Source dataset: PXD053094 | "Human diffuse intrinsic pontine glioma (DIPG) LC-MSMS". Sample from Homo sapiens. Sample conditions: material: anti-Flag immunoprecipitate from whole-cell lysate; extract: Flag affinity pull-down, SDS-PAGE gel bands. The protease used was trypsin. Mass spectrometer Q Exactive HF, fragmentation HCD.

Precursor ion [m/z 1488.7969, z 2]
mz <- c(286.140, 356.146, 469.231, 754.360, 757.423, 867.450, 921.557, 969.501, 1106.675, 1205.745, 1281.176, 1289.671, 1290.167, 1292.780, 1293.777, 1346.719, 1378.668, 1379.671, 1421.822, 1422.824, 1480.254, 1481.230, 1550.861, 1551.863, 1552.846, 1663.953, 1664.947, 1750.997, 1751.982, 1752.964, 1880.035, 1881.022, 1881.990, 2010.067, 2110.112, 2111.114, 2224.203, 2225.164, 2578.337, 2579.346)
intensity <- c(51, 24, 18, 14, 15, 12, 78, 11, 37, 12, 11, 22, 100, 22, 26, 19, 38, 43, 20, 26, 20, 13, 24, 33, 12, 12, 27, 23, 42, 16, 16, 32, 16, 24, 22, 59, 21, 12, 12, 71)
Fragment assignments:
921.557,y7
286.140,b3
1106.675,y9
1551.863,y13 isotope
1881.022,y16 isotope
1422.824,y12 isotope
1293.777,y11 isotope
1550.861,y13
356.146,internal-PEE
1750.997,y15
1292.780,y11
2110.112,y18
1289.671,y22++
1480.254,p-NH3++
1421.822,y12
469.231,internal-LPEE
1880.035,y16
754.360,b7
2578.337,y22
1663.953,y14
1205.745,y10
867.450,b8
Proposed peptide: GEVLPEEITEESLEESVGKPLYLIFR (confidence 90%)
Precursor mass error: +13.9 ppm
Explained intensity: 50%
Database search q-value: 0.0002
From protein: Integrator complex subunit 3 (INTS3, Q68E01)
Position in protein: 633-658
Organism: Homo sapiens